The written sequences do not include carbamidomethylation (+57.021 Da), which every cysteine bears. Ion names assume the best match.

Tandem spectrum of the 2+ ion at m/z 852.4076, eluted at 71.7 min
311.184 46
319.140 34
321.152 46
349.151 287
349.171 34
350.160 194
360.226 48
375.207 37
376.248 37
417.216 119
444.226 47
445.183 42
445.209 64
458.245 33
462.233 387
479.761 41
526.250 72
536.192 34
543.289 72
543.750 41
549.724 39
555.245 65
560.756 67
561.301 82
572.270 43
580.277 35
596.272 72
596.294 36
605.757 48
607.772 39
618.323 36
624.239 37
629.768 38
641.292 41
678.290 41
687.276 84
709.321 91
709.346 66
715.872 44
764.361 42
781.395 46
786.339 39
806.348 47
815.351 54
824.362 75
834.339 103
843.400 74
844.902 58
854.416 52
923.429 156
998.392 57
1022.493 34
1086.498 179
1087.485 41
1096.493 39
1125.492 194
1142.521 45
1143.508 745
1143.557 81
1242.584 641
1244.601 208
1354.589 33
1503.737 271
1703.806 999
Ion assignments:
mz,ion
572.270,y4
709.321,y5 +H
824.362,y6 +D
923.429,y7 +V
1086.498,y8 +Y
543.750,y8^2
1143.508,y9 +G
1242.584,y10 +V
349.151,b3 +SNF
462.233,b4 +L
561.301,b5 +V
618.323,b6 +G
781.395,b7 +Y
555.245,y4-17
806.348,y6-18
1125.492,y9-18
444.226,b4-18
445.209,b4-17
543.289,b5-18
764.361,b7-17
321.152,a3
843.400,precursor-18^2
1703.806,precursor
360.226,int FLV
Top candidate: SNFLVGYVDHDFYK [very strong]
Modifications: none | Formula: C81H110N18O23 | Protein: Apolipoprotein M (LOC116050960, A0A8D0ASB1) | Protein positions: 133-146 | Measured neutral mass: 1702.801 Da

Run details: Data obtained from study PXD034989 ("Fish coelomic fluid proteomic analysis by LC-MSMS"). Cleaved with trypsin. Spectrometer: timsTOF Pro.